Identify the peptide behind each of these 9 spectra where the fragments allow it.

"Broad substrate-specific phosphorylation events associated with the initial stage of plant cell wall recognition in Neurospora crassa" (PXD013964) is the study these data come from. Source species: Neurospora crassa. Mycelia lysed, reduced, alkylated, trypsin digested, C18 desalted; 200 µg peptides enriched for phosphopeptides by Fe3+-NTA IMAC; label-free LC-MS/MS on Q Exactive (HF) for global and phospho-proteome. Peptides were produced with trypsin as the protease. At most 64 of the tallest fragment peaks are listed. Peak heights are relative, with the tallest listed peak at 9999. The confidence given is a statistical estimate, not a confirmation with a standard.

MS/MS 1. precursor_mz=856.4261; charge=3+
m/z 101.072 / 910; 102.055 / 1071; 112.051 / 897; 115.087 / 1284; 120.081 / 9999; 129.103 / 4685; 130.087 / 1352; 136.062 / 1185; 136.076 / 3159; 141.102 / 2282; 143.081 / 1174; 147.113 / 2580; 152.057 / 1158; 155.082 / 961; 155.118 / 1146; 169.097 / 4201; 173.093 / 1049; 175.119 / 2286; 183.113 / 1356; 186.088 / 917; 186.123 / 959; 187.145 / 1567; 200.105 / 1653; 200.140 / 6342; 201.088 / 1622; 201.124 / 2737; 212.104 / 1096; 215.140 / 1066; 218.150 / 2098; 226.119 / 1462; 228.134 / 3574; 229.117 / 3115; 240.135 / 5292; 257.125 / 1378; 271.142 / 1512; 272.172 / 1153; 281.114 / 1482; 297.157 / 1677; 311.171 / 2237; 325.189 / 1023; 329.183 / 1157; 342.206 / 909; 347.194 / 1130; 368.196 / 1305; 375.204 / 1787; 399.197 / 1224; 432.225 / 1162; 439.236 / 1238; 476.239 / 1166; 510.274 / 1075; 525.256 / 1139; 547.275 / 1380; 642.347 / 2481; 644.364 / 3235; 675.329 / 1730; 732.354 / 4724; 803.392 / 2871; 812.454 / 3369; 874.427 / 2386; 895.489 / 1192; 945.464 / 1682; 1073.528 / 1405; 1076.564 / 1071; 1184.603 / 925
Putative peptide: DLLSNVGSGGAAAAPAAAGAAAAGGAAEEAK
Confidence: 99%
Calculated mass: 2566.2623 Da; Backbone bonds with an ion: 15 of 30; Species: Neurospora crassa; Measured neutral mass: 2566.256 Da
Peak identities:
102.06,Imm-E
129.10,y1-H2O
130.09,y1-NH3
147.11,y1
186.09,int. GGA
200.11,int. GAA
200.14,y2-H2O
201.12,a2
218.15,y2
229.12,b2
240.14,int. AAP
257.13,int. GGAA
271.14,int. NVG
311.17,int. AAAP
329.18,y3-H2O
342.21,b3
347.19,y3
368.20,int. PAAAG
476.24,y4
547.28,y5
642.35,b6
675.33,y7
732.35,y8
803.39,y9
874.43,y10
945.46,y11
1073.53,y13
1184.60,b14

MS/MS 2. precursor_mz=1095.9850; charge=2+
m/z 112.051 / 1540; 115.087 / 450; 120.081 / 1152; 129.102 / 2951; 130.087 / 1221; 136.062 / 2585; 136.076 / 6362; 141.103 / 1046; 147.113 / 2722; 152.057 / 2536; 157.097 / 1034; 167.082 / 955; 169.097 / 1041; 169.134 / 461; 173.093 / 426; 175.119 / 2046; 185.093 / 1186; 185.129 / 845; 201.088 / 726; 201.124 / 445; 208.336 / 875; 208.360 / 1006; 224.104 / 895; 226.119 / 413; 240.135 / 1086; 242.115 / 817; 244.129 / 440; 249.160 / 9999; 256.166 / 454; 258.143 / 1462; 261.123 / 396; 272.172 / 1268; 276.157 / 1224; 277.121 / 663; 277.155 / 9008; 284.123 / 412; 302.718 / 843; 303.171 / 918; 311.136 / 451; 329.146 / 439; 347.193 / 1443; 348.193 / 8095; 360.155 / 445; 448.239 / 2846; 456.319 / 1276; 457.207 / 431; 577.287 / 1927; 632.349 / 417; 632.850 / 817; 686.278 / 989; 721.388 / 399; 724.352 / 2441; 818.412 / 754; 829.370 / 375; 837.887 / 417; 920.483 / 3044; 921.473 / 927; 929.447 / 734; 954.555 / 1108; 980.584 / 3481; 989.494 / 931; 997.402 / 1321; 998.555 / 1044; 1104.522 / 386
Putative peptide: YIAAPSGSQNDS(ph)PVFETAEK
Confidence: 95%
Calculated mass: 2189.9518 Da; Backbone bonds with an ion: 9 of 19; Species: Neurospora crassa; Measured neutral mass: 2189.955 Da
Peak identities:
120.08,Imm-F
129.10,y1-H2O
130.09,y1-NH3
136.08,Imm-Y
141.10,int. AP-CO
147.11,y1
157.10,int. PS-CO
167.08,int. PS-H2O
169.10,int. AP
173.09,int. TA
185.09,int. PS
185.13,int. IA
201.09,int. AE
224.10,int. PSG-H2O
240.14,int. AAP
242.12,int. PSG
249.16,a2
256.17,int. IAA
258.14,y2-H2O
276.16,y2
277.12,int. FE
277.16,b2
329.15,int. PSGS
347.19,y3
348.19,b3
360.16,int. SGSQ
448.24,y4
457.21,int. PSGSQ
577.29,y5
724.35,y6
837.89,y16-H3PO4^2+
920.48,y8
989.49,y9-H3PO4
1104.52,y10-H3PO4

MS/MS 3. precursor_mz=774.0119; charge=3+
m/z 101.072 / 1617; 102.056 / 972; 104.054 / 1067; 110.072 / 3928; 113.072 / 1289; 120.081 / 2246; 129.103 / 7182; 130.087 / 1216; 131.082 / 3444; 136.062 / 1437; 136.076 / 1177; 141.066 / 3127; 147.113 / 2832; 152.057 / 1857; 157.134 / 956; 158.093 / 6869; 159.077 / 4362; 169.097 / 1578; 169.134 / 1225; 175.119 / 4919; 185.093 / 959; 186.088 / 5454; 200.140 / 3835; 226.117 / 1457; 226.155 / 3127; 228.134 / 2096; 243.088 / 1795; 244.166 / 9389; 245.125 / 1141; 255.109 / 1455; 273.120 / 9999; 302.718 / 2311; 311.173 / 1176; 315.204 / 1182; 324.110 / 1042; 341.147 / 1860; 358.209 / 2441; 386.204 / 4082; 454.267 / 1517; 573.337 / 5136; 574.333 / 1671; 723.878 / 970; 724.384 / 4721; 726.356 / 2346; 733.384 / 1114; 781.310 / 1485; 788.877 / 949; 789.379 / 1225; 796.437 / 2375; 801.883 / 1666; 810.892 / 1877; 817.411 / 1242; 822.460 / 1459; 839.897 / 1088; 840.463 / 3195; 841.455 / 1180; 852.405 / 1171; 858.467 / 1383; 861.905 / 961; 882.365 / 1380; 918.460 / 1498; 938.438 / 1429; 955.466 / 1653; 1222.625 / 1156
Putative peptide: NASTDALRGS(ph)PDHTTNGETAPK
Confidence: 80%
Competing matches: NAST(ph)DALRGSPDHTTNGETAPK, probability 5%; NAS(ph)TDALRGSPDHTTNGETAPK, probability 5%
Localization is not certain.
Species: Neurospora crassa; Measured neutral mass: 2319.014 Da
Peak identities (best match):
102.06,Imm-E
110.07,Imm-H
129.10,y1-H2O
130.09,y1-NH3
147.11,y1
158.09,a2
186.09,b2
226.16,y2-H2O
244.17,y2
245.13,a3
255.11,b3-H2O
273.12,b3
315.20,y3
817.41,y8
918.46,y9
955.47,b10-H3PO4

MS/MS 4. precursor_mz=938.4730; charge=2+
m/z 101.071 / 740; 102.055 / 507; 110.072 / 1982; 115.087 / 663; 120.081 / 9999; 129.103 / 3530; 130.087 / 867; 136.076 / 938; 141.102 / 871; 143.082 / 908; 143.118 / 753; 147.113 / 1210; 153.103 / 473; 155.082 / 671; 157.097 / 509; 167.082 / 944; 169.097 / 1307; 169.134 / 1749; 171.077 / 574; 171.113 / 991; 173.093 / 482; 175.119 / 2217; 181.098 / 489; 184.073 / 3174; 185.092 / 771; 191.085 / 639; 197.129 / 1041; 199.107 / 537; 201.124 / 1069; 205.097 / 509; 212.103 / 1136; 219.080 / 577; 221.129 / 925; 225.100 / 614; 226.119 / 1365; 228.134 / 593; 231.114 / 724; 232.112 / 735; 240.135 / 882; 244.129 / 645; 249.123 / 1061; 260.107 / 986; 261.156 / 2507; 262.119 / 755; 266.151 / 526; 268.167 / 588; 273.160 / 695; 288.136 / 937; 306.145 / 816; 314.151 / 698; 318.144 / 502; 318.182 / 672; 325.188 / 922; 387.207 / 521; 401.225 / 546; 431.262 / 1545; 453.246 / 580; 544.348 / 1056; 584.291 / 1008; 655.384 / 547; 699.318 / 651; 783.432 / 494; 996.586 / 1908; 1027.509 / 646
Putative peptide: LGFTFS(ph)FPVQQLGINK
Confidence: 65%
Competing matches: LGFT(ph)FSFPVQQLGINK, probability 25%
Localization is not certain.
Species: Neurospora crassa; Measured neutral mass: 1874.931 Da
Peak identities (best match):
101.07,Imm-Q
120.08,Imm-F
129.10,y1-H2O
130.09,y1-NH3
143.12,a2
147.11,y1
153.10,b2-H2O
171.11,b2
244.13,y2-NH3
261.16,y2
288.14,int. GFT-H2O
306.15,int. GFT
318.18,b3
325.19,int. PVQ
431.26,y4
453.25,int. PVQQ
544.35,y5
655.38,y6-NH3
783.43,y7-NH3
996.59,y9

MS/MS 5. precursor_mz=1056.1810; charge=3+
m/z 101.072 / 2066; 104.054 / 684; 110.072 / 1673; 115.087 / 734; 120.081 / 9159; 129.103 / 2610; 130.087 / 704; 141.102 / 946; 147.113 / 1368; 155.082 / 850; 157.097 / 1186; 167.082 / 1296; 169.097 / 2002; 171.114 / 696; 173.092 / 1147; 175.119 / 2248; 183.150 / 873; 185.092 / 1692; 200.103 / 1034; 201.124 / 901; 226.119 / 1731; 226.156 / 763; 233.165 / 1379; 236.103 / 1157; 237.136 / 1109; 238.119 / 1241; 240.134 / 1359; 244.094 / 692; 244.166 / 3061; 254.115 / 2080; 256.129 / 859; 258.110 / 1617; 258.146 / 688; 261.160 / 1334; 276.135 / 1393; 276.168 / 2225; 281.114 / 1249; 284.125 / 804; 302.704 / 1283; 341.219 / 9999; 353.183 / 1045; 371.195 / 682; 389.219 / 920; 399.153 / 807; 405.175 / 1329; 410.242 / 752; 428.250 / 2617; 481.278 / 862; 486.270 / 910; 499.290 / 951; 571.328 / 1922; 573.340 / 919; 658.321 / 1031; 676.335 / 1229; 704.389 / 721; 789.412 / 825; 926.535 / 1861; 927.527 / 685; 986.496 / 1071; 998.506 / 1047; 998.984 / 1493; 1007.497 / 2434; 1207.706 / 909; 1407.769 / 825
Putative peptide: LFQESAIGSADATPSSVMS(ph)PAISNILASPPK
Confidence: 85%
Calculated mass: 3165.5305 Da; Backbone bonds with an ion: 11 of 30; Species: Neurospora crassa; Measured neutral mass: 3165.521 Da
Peak identities:
101.07,Imm-Q
104.05,Imm-M
120.08,Imm-F
129.10,y1-H2O
130.09,y1-NH3
141.10,int. PA-CO
147.11,y1
155.08,int. AT-H2O
157.10,int. PS-CO
167.08,int. PS-H2O
169.10,int. PA
171.11,y3^2+
173.09,int. AT
185.09,int. PS
201.12,int. IS
226.16,y2-H2O
233.17,a2
238.12,int. ASP-H2O
240.13,int. IGS-H2O
244.17,y2
256.13,int. ASP
258.11,int. QE
258.15,int. IGS
261.16,b2
276.14,int. FQ
341.22,y3
353.18,int. ASPP
371.20,int. PSSV
389.22,b3
405.18,int. FQE
410.24,y4-H2O
428.25,y4
481.28,y5-H2O
499.29,y5
658.32,b6-H2O
676.34,b6
704.39,y14-H3PO4^2+
789.41,b7
926.54,y9
986.50,b10-H2O
1207.71,y12
1407.77,y14-H3PO4

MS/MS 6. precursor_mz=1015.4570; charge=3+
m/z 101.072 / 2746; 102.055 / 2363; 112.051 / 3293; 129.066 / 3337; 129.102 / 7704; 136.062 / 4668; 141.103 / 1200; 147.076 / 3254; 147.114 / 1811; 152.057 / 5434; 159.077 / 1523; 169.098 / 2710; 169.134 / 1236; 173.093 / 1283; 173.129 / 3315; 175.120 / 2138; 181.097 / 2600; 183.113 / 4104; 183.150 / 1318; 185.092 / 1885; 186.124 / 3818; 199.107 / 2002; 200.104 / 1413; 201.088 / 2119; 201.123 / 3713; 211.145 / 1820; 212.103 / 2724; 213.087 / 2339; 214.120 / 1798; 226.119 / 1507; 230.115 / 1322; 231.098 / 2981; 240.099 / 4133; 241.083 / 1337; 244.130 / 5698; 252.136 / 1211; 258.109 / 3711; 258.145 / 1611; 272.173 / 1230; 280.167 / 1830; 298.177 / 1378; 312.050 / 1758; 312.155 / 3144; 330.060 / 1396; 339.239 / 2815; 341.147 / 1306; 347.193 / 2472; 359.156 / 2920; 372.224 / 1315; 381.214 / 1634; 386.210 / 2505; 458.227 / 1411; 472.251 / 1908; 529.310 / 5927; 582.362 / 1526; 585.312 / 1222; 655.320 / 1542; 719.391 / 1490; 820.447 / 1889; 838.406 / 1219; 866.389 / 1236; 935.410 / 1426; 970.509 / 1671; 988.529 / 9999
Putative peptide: LRSDS(ph)NLSSSGDAGAAEETQPATTTLEQK
Confidence: 65%
Competing matches: LRS(ph)DSNLSSSGDAGAAEETQPATTTLEQK, probability 15%
Localization is not certain.
Species: Neurospora crassa; Measured neutral mass: 3043.349 Da
Peak identities (best match):
101.07,Imm-Q
102.06,Imm-E
129.10,y1-H2O
147.11,y1
258.15,y2-NH3
386.21,y3-H2O
472.25,b4
655.32,b6-H3PO4
719.39,y6
820.45,y7
866.39,b7
935.41,b8-H2O
970.51,y9-H2O
988.53,y9

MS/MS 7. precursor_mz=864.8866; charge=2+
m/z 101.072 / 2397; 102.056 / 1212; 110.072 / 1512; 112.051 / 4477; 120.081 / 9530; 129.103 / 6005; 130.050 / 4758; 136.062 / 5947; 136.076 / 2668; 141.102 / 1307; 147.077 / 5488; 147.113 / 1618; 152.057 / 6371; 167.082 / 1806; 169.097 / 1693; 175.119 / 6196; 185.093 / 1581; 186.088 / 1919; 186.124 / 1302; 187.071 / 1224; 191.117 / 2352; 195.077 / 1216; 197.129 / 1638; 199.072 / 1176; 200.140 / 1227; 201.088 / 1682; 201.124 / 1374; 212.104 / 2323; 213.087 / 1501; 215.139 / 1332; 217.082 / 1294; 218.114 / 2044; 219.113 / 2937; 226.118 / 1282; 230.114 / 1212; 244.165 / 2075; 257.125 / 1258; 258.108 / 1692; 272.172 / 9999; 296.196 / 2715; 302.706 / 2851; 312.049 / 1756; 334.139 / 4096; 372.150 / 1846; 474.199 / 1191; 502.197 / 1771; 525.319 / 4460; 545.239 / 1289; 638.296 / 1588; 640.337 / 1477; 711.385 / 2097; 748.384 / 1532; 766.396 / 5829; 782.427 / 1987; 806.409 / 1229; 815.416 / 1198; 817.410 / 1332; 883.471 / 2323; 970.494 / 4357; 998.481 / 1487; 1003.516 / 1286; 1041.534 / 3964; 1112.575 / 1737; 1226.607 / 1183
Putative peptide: FADANAASTAADALS(ph)PR
Confidence: 99%
Calculated mass: 1727.7516 Da; Backbone bonds with an ion: 4 of 16; Species: Neurospora crassa; Measured neutral mass: 1727.759 Da
Peak identities:
120.08,Imm-F
175.12,y1
191.12,a2
212.10,int. AAS-H2O
219.11,b2
230.11,int. AAS
257.13,int. ANA
258.11,int. ADA
272.17,y2
334.14,b3
372.15,int. ADAN
502.20,b5-NH3
525.32,y5-H3PO4
640.34,y6-H3PO4
711.39,y7-H3PO4
782.43,y8-H3PO4
883.47,y9-H3PO4
970.49,y10-H3PO4
1041.53,y11-H3PO4
1112.58,y12-H3PO4
1226.61,y13-H3PO4

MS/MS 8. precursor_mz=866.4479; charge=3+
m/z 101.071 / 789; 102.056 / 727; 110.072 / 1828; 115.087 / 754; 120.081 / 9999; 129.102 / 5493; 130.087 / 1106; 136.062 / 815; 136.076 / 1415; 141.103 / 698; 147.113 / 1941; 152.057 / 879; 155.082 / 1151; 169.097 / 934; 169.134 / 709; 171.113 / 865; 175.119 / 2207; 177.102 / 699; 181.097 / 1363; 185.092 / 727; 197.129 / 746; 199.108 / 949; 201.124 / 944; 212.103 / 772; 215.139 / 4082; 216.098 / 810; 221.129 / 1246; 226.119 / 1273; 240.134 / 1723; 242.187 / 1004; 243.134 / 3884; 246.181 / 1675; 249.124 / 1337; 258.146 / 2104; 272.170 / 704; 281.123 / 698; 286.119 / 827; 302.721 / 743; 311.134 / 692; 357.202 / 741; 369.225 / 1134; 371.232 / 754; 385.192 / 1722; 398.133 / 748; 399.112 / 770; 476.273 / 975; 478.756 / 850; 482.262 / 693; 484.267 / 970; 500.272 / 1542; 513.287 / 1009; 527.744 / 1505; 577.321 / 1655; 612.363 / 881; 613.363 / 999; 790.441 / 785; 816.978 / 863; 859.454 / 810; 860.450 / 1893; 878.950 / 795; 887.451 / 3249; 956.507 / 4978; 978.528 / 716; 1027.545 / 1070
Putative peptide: IETGVLKPGMVVTFAPS(ph)NVTTEVK
Confidence: 99%
Calculated mass: 2596.3223 Da; Backbone bonds with an ion: 10 of 23; Species: Neurospora crassa; Measured neutral mass: 2596.322 Da
Peak identities:
102.06,Imm-E
120.08,Imm-F
129.10,y1-H2O
130.09,y1-NH3
141.10,int. AP-CO
147.11,y1
155.08,int. PG
169.10,int. AP
201.12,int. VT
215.14,a2
221.13,int. TF-CO
240.13,int. TGV-H2O
242.19,int. LK
243.13,b2
246.18,y2
249.12,int. TF
258.15,int. TGV
371.23,b7^2+
385.19,int. PGMV
476.27,y4
478.76,y9-H3PO4^2+
482.26,b5-H2O
500.27,b5
527.74,y9^2+
577.32,y5
613.36,b6
790.44,y7
859.45,y8-H3PO4
860.45,precursor-H2O^3+
956.51,y9-H3PO4
1027.55,y10-H3PO4

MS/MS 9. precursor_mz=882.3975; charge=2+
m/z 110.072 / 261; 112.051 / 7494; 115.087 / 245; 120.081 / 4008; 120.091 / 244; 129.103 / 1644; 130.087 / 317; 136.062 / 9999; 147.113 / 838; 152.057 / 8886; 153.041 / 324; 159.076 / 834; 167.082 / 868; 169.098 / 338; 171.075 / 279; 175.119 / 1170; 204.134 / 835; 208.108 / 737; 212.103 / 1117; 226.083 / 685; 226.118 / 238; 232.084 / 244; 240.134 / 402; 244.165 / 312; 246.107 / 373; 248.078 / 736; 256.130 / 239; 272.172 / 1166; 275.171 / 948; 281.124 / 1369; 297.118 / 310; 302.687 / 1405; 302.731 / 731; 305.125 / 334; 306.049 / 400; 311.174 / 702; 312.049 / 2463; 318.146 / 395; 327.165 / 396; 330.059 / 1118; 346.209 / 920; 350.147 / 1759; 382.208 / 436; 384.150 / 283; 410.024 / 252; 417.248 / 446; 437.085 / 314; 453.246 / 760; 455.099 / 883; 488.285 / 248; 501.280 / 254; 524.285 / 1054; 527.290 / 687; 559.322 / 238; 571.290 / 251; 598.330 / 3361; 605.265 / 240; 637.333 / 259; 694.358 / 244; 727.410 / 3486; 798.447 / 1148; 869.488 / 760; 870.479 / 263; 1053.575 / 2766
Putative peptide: SASSS(ph)PNPSAAPAAAAAAGK
Confidence: 85%
Competing matches: SASS(ph)SPNPSAAPAAAAAAGK, probability 15%
Localization is not certain.
Calculated mass: 1762.7887 Da; Backbone bonds with an ion: 13 of 19; Species: Neurospora crassa; Measured neutral mass: 1762.780 Da
Peak identities (best match):
129.10,y1-H2O
130.09,y1-NH3
147.11,y1
159.08,b2
204.13,y2
246.11,b3
275.17,y3
346.21,y4
417.25,y5
488.29,y6
527.29,y13^2+
559.32,y7
727.41,y9
798.45,y10
869.49,y11
1053.58,y13